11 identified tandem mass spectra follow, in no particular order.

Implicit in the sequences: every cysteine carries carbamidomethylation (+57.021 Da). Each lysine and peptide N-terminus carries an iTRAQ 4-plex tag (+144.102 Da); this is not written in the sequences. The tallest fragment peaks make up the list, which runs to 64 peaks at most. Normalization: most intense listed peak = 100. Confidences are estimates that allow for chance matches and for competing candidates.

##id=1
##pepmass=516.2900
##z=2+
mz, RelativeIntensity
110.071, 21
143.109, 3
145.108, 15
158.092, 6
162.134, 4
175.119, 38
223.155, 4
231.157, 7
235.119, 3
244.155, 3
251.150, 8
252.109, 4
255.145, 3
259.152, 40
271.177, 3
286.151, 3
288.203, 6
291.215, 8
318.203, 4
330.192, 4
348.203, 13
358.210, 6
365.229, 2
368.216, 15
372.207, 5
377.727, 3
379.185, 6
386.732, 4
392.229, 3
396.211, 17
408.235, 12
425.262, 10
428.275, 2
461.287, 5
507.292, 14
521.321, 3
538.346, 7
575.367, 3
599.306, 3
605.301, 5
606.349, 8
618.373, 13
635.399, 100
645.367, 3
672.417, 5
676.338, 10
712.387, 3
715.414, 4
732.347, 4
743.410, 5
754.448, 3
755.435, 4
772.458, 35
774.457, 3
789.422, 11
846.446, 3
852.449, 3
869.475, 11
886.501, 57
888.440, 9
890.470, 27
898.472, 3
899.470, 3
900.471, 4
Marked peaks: y1 +R = 175.119 | y6 = 645.367 | b1 +N = 259.152 | y1-NH3 = 158.092 | y3-NH3 = 286.151 | b5-NH3 = 712.387 | a1 = 231.157 | parent-H2O 2+ = 507.292 | intact tag = 145.108
ID: NQQTIGAR [fairly high, 90%]
Modified residues: only the fixed ones
Elemental formula: C39[13C]3H74N15[15N]O14
Stretches of unproven order: Q3-A7

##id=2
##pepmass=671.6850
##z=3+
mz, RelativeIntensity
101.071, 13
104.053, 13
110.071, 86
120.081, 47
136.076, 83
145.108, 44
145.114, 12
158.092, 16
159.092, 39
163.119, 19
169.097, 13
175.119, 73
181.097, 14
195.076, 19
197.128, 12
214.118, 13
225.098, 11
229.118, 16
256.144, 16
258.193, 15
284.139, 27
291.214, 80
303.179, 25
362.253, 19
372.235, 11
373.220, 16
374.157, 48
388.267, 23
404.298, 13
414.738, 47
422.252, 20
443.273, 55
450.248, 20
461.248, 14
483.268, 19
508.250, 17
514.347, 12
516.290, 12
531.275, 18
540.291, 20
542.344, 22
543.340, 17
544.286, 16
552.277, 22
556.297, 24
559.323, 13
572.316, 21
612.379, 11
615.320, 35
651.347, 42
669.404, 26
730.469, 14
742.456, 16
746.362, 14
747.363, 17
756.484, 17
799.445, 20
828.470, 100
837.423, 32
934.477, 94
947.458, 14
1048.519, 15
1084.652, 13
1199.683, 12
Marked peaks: y1 +R = 175.119 | y4 +EFT = 552.277 | y5 +V = 651.347 | y6 +W = 837.423 | y7 +P = 934.477 | y8 +N = 1048.519 | b3 +RLE = 543.340 | b6 +GID = 828.470 | b6 2+ = 414.738 | b7 2+ +H = 483.268 | b8 2+ +N = 540.291 | y1-NH3 = 158.092 | int ID = 229.118 | int PW-CO = 256.144 | int PW = 284.139 | imm. H = 110.071 | imm. F = 120.081 | imm. W = 159.092 | intact tag = 145.108
ID: RLEGIDHNPWVEFTR [high, 99%]
Modified residues: only the fixed ones
Elemental formula: C88[13C]3H137N26[15N]O25
Stretches of unproven order: R1-E3, G4-D6, E12-T14

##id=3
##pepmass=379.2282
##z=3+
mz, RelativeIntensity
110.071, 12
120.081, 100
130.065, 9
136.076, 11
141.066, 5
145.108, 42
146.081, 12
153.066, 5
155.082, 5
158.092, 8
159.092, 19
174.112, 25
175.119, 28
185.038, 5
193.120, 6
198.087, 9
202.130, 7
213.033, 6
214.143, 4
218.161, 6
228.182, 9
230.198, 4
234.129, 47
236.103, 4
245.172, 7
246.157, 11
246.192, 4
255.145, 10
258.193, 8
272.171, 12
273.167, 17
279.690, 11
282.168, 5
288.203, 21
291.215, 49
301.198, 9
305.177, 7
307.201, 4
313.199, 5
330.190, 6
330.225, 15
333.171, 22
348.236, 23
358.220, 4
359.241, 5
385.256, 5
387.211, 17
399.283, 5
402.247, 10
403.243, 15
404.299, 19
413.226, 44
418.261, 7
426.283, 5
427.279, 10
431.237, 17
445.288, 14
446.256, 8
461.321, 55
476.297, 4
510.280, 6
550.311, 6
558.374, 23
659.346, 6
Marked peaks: y2 +KI = 404.299 | y3 +G = 461.321 | y4 +P = 558.374 | y4 2+ = 279.690 | b1 +Q = 273.167 | b2 +G = 330.190 | b3 +T = 431.237 | b3-H2O = 413.226 | a1 = 245.172 | a3 = 403.243 | int PGK = 427.279 | imm. F = 120.081 | intact tag = 145.108
ID: QGTFPGKI [high, 98%]
Modified residues: only the fixed ones
Elemental formula: C47[13C]6H86N12[15N]2O13
Stretches of unproven order: K7-I8

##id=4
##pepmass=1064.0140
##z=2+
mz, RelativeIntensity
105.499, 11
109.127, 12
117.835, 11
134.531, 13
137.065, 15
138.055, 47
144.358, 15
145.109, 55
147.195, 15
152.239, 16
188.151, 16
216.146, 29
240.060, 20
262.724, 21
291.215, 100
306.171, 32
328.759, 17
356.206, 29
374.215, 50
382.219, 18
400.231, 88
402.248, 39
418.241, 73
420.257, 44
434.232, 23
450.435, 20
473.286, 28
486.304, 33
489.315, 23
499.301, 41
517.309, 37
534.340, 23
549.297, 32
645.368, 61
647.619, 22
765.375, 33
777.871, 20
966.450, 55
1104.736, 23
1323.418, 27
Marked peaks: y1 +K = 291.215 | y2 +E = 420.257 | y3 +E = 549.297 | y5 +SE = 765.375 | y7 +SN = 966.450 | b1 +A = 216.146 | b3 +TT = 418.241 | b4 +V = 517.309 | b5 +Q = 645.368 | y2-H2O = 402.248 | b3-H2O = 400.231 | b4-H2O = 499.301 | a1 = 188.151 | a4 = 489.315 | intact tag = 145.109
ID: ATTVQWCAVSNSEEEK [high, 99%]
Modified residues: only the fixed ones
Elemental formula: C84[13C]6H143N23[15N]2O32S
Stretches of unproven order: W6-V9, S10-N11, S12-E13

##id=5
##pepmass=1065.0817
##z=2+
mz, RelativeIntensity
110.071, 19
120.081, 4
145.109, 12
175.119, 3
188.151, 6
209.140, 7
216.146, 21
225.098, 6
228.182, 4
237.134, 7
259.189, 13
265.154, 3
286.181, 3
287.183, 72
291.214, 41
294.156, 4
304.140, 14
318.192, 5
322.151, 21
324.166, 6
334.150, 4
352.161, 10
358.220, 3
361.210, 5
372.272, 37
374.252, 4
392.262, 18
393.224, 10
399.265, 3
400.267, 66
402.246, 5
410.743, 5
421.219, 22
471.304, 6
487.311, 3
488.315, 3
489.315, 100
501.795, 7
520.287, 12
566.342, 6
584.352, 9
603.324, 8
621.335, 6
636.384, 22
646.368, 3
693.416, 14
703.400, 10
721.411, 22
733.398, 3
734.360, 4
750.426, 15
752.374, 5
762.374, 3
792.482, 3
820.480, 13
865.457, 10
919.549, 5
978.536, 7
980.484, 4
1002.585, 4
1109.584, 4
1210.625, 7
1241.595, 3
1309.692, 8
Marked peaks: y1 +K = 291.214 | y2 +T = 392.262 | y3 +P = 489.315 | y4 +F = 636.384 | y5 +N = 750.426 | y6 +D = 865.457 | y7 +L = 978.536 | y8 +M = 1109.584 | y9 +T = 1210.625 | y10 +V = 1309.692 | b1 +A = 216.146 | b2 +A = 287.183 | b3 +L = 400.267 | b5 +PS = 584.352 | b6 +H = 721.411 | b7 +V = 820.480 | b8 +V = 919.549 | y2-H2O = 374.252 | y3-H2O = 471.304 | y5-NH3 = 733.398 | b5-H2O = 566.342 | b6-H2O = 703.400 | b9-H2O = 1002.585 | b9-H2O 2+ = 501.795 | a1 = 188.151 | a2 = 259.189 | a3 = 372.272 | a6 = 693.416 | a7 = 792.482 | int HV-CO = 209.140 | int SH = 225.098 | int HV = 237.134 | int PSH-H2O = 304.140 | int PSH = 322.151 | int SHV = 324.166 | int PSHV = 421.219 | int PSHVV = 520.287 | int PSHVVT = 621.335 | imm. H = 110.071 | imm. F = 120.081 | intact tag = 145.109
ID: AALPSHVVTMLDNFPTK [high, 99%]
Modified residues: only the fixed ones
Elemental formula: C91[13C]6H157N23[15N]2O26S
Stretches of unproven order: P4-S5

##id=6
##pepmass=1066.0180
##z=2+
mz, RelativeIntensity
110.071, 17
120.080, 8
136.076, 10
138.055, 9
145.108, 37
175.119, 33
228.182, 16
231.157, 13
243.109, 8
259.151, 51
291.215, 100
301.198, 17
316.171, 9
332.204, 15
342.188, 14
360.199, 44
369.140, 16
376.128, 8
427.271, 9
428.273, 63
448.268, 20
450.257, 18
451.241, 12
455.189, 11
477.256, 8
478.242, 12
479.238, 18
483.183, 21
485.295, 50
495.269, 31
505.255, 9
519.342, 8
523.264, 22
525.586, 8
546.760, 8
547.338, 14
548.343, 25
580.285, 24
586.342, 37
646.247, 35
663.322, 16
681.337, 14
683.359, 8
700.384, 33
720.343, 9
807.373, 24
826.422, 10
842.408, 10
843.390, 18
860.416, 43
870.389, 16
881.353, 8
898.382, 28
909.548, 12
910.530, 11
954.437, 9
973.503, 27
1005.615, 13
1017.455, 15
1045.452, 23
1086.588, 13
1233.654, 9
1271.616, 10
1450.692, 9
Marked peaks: y1 +K = 291.215 | y2 +H = 428.273 | y3 +G = 485.295 | y4 +T = 586.342 | y5 +N = 700.384 | y6 +C = 860.416 | y7 +L = 973.503 | y8 +L = 1086.588 | y9 +F = 1233.654 | y11 +GC = 1450.692 | b1 +N = 259.151 | b2 +T = 360.199 | b3 +Y = 523.264 | b4 +G = 580.285 | b5 +T = 681.337 | b7 +GC = 898.382 | b8 +F = 1045.452 | b10 +LL = 1271.616 | y5-NH3 = 683.359 | y6-H2O = 842.408 | y6-NH3 = 843.390 | b2-H2O = 342.188 | b3-H2O = 505.255 | b5-H2O = 663.322 | b6-H2O = 720.343 | b7-NH3 = 881.353 | a1 = 231.157 | a2 = 332.204 | a3 = 495.269 | a7 = 870.389 | a8 = 1017.455 | int CNT = 376.128 | imm. H = 110.071 | imm. F = 120.080 | imm. Y = 136.076 | intact tag = 145.108
ID: NTYGTGCFLLCNTGHK [high, 99%]
Modified residues: only the fixed ones
Elemental formula: C86[13C]6H143N25[15N]2O27S2
Stretches of unproven order: G6-C7

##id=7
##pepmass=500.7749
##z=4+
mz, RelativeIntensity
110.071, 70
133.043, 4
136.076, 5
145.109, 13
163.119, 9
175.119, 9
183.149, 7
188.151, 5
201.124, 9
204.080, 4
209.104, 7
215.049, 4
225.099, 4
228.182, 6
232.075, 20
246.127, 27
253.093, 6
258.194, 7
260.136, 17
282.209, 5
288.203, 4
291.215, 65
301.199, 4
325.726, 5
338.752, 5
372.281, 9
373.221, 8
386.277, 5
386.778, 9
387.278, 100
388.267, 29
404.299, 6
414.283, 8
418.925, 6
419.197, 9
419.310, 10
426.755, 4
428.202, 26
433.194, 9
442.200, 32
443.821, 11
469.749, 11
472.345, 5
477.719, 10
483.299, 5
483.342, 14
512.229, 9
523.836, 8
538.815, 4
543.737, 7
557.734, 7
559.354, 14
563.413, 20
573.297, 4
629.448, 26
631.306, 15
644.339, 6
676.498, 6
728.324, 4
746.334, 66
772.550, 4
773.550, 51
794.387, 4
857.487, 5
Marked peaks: y1 +K = 291.215 | y2 +K = 563.413 | y2 2+ = 282.209 | y3 +I = 676.498 | y3 2+ = 338.752 | y4 +P = 773.550 | y4 2+ = 387.278 | y5 2+ +I = 443.821 | y6 2+ +C = 523.836 | y7 2+ +A = 559.354 | y8 3+ +H = 418.925 | b1 +D = 260.136 | b2 +L = 373.221 | b4 +EE = 631.306 | b5 +D = 746.334 | b6 2+ +H = 442.200 | b7 2+ +A = 477.719 | b8 2+ +C = 557.734 | b5-H2O = 728.324 | b6-H2O 2+ = 433.194 | int AC-CO = 204.080 | int HA = 209.104 | int DH-CO = 225.099 | int AC = 232.075 | int DH = 253.093 | int PIK = 483.342 | imm. H = 110.071 | imm. C(cam) = 133.043 | intact tag = 145.109
ID: DLEEDHACIPIKK [high, 99%]
Modified residues: only the fixed ones
Elemental formula: C79[13C]9H146N21[15N]3O26S
Stretches of unproven order: none

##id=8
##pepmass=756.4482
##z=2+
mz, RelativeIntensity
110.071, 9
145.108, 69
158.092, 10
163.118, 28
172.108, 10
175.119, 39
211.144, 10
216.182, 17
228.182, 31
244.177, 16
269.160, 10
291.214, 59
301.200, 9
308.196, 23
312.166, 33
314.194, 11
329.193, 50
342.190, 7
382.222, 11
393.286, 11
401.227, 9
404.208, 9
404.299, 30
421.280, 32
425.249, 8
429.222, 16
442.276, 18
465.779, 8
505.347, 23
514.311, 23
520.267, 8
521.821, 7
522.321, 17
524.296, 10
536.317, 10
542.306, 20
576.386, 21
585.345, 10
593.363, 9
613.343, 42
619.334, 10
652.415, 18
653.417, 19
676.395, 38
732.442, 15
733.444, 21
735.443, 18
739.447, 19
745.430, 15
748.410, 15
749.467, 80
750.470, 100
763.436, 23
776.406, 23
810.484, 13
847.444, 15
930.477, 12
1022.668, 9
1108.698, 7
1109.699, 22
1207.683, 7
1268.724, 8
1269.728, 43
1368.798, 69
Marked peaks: y1 +R = 175.119 | y3 +PG = 329.193 | y4 +L = 442.276 | y6 +PI = 652.415 | y7 +P = 749.467 | y9 +SK = 1108.698 | y10 +C = 1268.724 | b1 +V = 244.177 | b2 +C = 404.208 | b4 +SK = 763.436 | y1-NH3 = 158.092 | y3-NH3 = 312.166 | y4-NH3 = 425.249 | y7-NH3 = 732.442 | b4-H2O = 745.430 | a1 = 216.182 | a4 = 735.443 | int PPI = 308.196 | int PPIL = 421.280 | int CSK = 520.267 | intact tag = 145.108
ID: VCSKPPILPGR [high, 99%]
Modified residues: only the fixed ones
Elemental formula: C62[13C]6H118N18[15N]2O16S
Stretches of unproven order: S3-K4, P6-I7, P9-G10

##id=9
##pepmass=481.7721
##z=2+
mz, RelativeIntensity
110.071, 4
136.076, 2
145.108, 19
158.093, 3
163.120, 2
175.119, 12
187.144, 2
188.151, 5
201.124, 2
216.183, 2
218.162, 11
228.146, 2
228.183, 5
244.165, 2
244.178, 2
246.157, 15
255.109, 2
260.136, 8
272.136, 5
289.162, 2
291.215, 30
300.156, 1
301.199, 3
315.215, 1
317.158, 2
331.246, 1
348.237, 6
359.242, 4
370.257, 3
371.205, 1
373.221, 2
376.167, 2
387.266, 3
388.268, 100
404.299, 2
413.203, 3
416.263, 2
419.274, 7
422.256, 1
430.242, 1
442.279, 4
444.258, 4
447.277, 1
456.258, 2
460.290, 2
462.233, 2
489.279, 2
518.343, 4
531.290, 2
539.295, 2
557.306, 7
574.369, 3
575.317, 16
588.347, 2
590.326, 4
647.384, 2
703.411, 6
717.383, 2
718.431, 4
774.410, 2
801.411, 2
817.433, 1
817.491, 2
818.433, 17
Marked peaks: y1 +R = 175.119 | y2 +N = 289.162 | y4 +TV = 489.279 | y5 +T = 590.326 | y6 +L = 703.411 | b1 +D = 260.136 | b2 +L = 373.221 | b4 +TT = 575.317 | y1-NH3 = 158.093 | y2-NH3 = 272.136 | y3-NH3 = 371.205 | b3-H2O = 456.258 | b4-H2O = 557.306 | intact tag = 145.108
ID: DLTTVNR [high, 99%]
Modified residues: only the fixed ones
Elemental formula: C37[13C]3H71N12[15N]O14
Stretches of unproven order: none

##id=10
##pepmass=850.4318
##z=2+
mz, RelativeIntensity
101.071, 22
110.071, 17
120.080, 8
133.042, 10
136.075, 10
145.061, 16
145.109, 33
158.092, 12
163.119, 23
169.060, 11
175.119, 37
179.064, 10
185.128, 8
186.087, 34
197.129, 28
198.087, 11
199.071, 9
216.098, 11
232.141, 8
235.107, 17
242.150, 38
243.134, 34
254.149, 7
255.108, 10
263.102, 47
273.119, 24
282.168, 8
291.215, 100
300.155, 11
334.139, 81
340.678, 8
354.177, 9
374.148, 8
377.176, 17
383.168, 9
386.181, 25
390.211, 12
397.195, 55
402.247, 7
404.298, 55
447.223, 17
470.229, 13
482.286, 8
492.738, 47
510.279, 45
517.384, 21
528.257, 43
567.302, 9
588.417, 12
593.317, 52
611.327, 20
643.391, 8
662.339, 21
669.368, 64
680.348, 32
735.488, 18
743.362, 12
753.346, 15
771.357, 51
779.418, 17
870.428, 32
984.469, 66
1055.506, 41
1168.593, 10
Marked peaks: b1 +H = 282.168 | b2 +D = 397.195 | b3 +L = 510.279 | b4 +T = 611.327 | b5 +C = 771.357 | b6 +V = 870.428 | b7 +N = 984.469 | b7 2+ = 492.738 | b8 +A = 1055.506 | b8 2+ = 528.257 | b9 +L = 1168.593 | y2-H2O = 242.150 | y2-NH3 = 243.134 | y3-NH3 = 300.155 | b4-H2O = 593.317 | b5-H2O = 753.346 | a3 = 482.286 | a5 = 743.362 | int QSG-H2O = 255.108 | int QSG = 273.119 | int CVN = 374.148 | imm. Q = 101.071 | imm. H = 110.071 | imm. C(cam) = 133.042 | intact tag = 145.109
ID: HDLTCVNALQSGQI [high, 99%]
Modified residues: only the fixed ones
Elemental formula: C68[13C]3H118N21[15N]O24S
Stretches of unproven order: Q10-I14

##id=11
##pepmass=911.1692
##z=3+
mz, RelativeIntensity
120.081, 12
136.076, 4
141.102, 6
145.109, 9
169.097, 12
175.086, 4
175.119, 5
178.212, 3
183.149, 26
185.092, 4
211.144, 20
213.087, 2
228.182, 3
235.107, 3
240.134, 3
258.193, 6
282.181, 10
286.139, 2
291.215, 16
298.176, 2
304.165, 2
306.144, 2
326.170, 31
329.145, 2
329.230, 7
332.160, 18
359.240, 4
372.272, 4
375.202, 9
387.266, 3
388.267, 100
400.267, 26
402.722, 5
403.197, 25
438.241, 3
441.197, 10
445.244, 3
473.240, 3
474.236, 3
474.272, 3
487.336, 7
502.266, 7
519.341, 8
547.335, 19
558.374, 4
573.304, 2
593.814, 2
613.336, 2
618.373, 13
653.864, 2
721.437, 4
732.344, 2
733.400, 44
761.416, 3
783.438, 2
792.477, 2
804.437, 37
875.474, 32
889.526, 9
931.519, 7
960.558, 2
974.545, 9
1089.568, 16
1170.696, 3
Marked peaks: y1 +K = 291.215 | y2 +P = 388.267 | y3 +V = 487.336 | y4 +A = 558.374 | y5 +Y = 721.437 | y6 +A = 792.477 | y7 +P = 889.526 | y8 +A = 960.558 | y10 +PL = 1170.696 | b1 +I = 258.193 | b2 +A = 329.230 | b3 +A = 400.267 | b4 +F = 547.335 | b5 +A = 618.373 | b6 +D = 733.400 | b7 +A = 804.437 | b8 +A = 875.474 | b9 +V = 974.545 | b10 +D = 1089.568 | a3 = 372.272 | a4 = 519.341 | int AP-CO = 141.102 | int AP = 169.097 | int PI-CO = 183.149 | int DP-CO = 185.092 | int PI = 211.144 | int DP = 213.087 | int AY = 235.107 | int APA = 240.134 | int PLA = 282.181 | int AVD = 286.139 | int AYA = 306.144 | int DPI = 326.170 | int ADAA = 329.145 | int PAY = 332.160 | int APAY = 403.197 | int DPID = 441.197 | int PIDF = 473.240 | int PAYAV = 502.266 | int PLAPAY = 613.336 | imm. F = 120.081 | imm. Y = 136.076 | intact tag = 145.109
ID: IAAFADAAVDPIDFPLAPAYAVPK [high, 99%]
Modified residues: only the fixed ones
Elemental formula: C125[13C]6H199N27[15N]2O34
Stretches of unproven order: P11-F14, P15-L16

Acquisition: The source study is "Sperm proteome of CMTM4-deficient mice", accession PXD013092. Sample organism: Mus musculus. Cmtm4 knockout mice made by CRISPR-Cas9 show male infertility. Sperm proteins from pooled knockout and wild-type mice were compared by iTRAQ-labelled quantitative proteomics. Sample conditions: material: sperm; itraq mix: Cmtm4 knockout and wild type. Digestion of the proteins employed trypsin. These spectra were measured on Q Exactive.